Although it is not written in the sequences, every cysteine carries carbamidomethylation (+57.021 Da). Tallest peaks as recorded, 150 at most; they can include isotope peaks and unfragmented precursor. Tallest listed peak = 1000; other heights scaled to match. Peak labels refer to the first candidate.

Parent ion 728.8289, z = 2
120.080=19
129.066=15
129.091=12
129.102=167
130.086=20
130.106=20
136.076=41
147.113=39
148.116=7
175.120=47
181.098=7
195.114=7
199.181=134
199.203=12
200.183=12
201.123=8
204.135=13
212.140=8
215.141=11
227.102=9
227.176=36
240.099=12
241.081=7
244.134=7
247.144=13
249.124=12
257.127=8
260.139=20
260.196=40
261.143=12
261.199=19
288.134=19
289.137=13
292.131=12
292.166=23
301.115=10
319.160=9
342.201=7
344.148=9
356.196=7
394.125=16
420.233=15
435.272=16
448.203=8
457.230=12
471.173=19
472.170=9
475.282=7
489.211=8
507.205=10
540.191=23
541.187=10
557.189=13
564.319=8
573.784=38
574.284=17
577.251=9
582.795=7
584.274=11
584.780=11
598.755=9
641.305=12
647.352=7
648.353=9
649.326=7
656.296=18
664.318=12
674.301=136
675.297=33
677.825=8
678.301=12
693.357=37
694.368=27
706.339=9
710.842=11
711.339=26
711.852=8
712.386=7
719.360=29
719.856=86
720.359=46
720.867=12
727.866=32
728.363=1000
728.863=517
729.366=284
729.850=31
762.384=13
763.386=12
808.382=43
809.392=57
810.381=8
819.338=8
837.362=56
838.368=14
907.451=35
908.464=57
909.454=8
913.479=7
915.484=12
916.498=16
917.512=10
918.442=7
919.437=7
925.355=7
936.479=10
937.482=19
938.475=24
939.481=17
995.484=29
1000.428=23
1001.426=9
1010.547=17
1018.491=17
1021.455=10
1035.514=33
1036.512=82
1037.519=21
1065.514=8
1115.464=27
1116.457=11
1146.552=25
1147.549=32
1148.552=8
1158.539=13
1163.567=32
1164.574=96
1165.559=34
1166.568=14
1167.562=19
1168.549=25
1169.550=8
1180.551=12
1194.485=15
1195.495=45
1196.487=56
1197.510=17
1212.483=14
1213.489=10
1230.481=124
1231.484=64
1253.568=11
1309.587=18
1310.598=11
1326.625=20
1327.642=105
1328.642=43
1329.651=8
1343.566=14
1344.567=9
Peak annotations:
y1 +K: 147.113
y2 +G: 204.135
y3 +D: 319.160
y4 +E: 448.203
y5 +E: 577.251
y6 +P: 674.301
y7 +Y: 837.362
y8 +Y: 1000.428
y9 +D: 1115.464
y10 +N[Deamidated]: 1230.481
y11 +I: 1343.566
b2 +II: 227.176
b3 +N[Deamidated]: 342.201
b4 +D: 457.230
y1-H2O: 129.102
y1-NH3: 130.086
y6-H2O: 656.296
y10-H2O: 1212.483
a2: 199.181
internal-IN[Deamidated]D: 344.148
internal-N[Deamidated]DY: 394.125
internal-PEED: 471.173
internal-N[Deamidated]DYY: 557.189
immonium Y: 136.076
y1-H2O+i: 130.106
y1+i: 148.116
a2+i: 200.183
y7+i: 838.368
y8+i: 1001.426
y9+i: 1116.457
y10-H2O+i: 1213.489
y10+i: 1231.484
y11+i: 1344.567
Likeliest peptide: IIN[Deamidated]DYYPEEDGK
How sure: firm, 99%
Chemical formula: C65H93N13O25 | Monoisotopic mass: 1455.6406 Da | Mass error: +1.8 ppm | Matched intensity: 21% | Cleavages seen: 11 of 11 | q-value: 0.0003 | From protein: Eukaryotic translation initiation factor 3 subunit B (Eif3b, Q8JZQ9) | Residues whose order the peaks leave open: none

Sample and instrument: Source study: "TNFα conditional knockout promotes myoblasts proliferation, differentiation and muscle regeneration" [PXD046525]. The sample was prepared from Mus musculus. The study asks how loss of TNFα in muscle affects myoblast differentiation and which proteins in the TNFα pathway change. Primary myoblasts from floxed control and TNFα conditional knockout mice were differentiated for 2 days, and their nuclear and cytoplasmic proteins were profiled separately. Recorded for this sample: material: primary myoblasts; genotype: floxed control (Tnf flox); time: 2 days differentiation; extract: cytoplasmic protein fraction. Protein cleavage by trypsin. Spectra were acquired by HCD fragmentation; the instrument was Orbitrap Exploris 480.